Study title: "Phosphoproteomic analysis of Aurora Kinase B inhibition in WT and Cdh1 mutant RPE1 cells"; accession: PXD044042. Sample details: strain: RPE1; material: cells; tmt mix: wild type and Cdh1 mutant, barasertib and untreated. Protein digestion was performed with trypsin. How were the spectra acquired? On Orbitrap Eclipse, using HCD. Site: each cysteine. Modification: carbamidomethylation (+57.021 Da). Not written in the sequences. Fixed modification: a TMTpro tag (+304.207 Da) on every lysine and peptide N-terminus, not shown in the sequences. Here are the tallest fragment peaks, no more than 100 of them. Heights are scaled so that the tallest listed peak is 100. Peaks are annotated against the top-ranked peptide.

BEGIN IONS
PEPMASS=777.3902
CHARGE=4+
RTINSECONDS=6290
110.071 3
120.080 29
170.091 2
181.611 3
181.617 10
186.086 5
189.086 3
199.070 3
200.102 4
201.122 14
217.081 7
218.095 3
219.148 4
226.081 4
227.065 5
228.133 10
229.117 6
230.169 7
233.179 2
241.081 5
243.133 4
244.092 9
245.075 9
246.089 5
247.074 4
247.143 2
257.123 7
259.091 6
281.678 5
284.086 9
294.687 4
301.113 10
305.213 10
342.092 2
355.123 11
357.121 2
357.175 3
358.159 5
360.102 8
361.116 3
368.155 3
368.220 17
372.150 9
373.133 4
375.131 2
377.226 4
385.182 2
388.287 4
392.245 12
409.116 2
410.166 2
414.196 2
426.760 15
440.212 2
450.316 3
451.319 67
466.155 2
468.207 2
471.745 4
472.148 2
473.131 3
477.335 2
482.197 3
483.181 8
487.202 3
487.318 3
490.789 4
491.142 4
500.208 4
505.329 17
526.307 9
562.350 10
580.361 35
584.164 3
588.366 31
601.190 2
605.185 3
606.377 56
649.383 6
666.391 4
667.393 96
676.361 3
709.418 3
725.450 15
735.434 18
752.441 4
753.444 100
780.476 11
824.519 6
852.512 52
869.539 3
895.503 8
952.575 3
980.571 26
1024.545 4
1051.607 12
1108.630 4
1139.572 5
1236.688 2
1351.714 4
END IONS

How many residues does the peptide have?
Number of residues: 22.

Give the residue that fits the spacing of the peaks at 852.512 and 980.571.
Gap 128.059: glutamine (Q), residue mass 128.059.

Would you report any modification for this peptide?
No modification to report.

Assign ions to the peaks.
y1 +K 451.319
y2 +E 580.361
y3 +S 667.393
y4 +I 780.476
y5 +D 895.503
y6 +E 1024.545
y7 +D 1139.572
b1 +S 392.245
b2 +L 505.329
b3 +T 606.377
b4 +F 753.444
b5 +V 852.512
b6 +Q 980.571
b7 +A 1051.607
b8 +G 1108.630
b9 +Q 1236.688
b10 +D 1351.714
y2-H2O 562.350
y2-H2O^2 281.678
y3-H2O 649.383
b2-H2O 487.318
b3-H2O 588.366
b4-H2O 735.434
a2 477.335
a4 725.450
a5 824.519
a6 952.575
internal-GQ 186.086
internal-SE-CO 189.086
internal-SE-H2O 199.070
internal-QA 200.102
internal-IS 201.122
internal-SE 217.081
internal-NM-CO 218.095
internal-FV-CO 219.148
internal-DE-H2O 227.065
internal-VQ 228.133
internal-DL 229.117
internal-EE-H2O 241.081
internal-LE 243.133
internal-QD 244.092
internal-DE 245.075
internal-NM 246.089
internal-MD 247.074
internal-FV 247.143
internal-QAG 257.123
internal-EE 259.091
internal-GQD 301.113
internal-DED-H2O 342.092
internal-EEN-H2O 355.123
internal-ENM-H2O 357.121
internal-QDL 357.175
internal-DLE 358.159
internal-DED 360.102
internal-NMD 361.116
internal-AGQD 372.150
internal-EEN 373.133
internal-ENM 375.131
internal-QAGQ 385.182
internal-GQDL 414.196
internal-DLEE 487.202
internal-MDED 491.142
immonium F 120.080
whole tag 305.213

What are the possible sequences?
SLTFVQAGQDLEENMDEDISEK
Confidence: firm

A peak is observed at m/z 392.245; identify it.
m/z 392.245 is labelled b1, which refers to the first residue (S), charge 1+.